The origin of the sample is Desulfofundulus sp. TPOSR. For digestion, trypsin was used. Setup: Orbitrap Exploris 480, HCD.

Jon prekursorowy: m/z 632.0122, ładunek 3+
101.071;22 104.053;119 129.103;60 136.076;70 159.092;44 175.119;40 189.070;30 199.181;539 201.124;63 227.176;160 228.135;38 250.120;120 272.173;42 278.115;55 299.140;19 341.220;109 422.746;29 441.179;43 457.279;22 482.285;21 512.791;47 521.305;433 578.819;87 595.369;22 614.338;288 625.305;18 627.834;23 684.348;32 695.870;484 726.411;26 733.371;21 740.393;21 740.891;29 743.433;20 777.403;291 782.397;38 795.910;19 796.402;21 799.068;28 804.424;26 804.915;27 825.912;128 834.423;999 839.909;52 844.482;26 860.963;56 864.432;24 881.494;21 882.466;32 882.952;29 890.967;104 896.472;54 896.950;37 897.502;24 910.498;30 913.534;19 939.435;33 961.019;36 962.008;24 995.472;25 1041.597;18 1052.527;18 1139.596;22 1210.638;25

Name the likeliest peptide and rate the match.
LINYYADQGLMLARPR [0.90]

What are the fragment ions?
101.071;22 [imm Q] 104.053;119 [imm M] 129.103;60 [unknown] 136.076;70 [imm Y] 159.092;44 [unknown] 175.119;40 [y1] 189.070;30 [unknown] 199.181;539 [a2] 201.124;63 [unknown] 227.176;160 [b2] 228.135;38 [int IN] 250.120;120 [int NY-CO] 272.173;42 [y2] 278.115;55 [int NY] 299.140;19 [unknown] 341.220;109 [b3] 422.746;29 [unknown] 441.179;43 [int NYY] 457.279;22 [y8²⁺] 482.285;21 [y4-NH3] 512.791;47 [y9-NH3²⁺] 521.305;433 [y9²⁺] 578.819;87 [y10²⁺] 595.369;22 [y5-NH3] 614.338;288 [y11²⁺] 625.305;18 [unknown] 627.834;23 [unknown] 684.348;32 [unknown] 695.870;484 [y12²⁺] 726.411;26 [y6-NH3] 733.371;21 [unknown] 740.393;21 [unknown] 740.891;29 [unknown] 743.433;20 [y6] 777.403;291 [y13²⁺] 782.397;38 [unknown] 795.910;19 [unknown] 796.402;21 [unknown] 799.068;28 [unknown] 804.424;26 [unknown] 804.915;27 [unknown] 825.912;128 [y14-NH3²⁺] 834.423;999 [y14²⁺] 839.909;52 [unknown] 844.482;26 [unknown] 860.963;56 [unknown] 864.432;24 [unknown] 881.494;21 [unknown] 882.466;32 [unknown] 882.952;29 [unknown] 890.967;104 [y15²⁺] 896.472;54 [unknown] 896.950;37 [unknown] 897.502;24 [unknown] 910.498;30 [unknown] 913.534;19 [unknown] 939.435;33 [unknown] 961.019;36 [unknown] 962.008;24 [unknown] 995.472;25 [unknown] 1041.597;18 [y9] 1052.527;18 [unknown] 1139.596;22 [y10-NH3] 1210.638;25 [y11-NH3]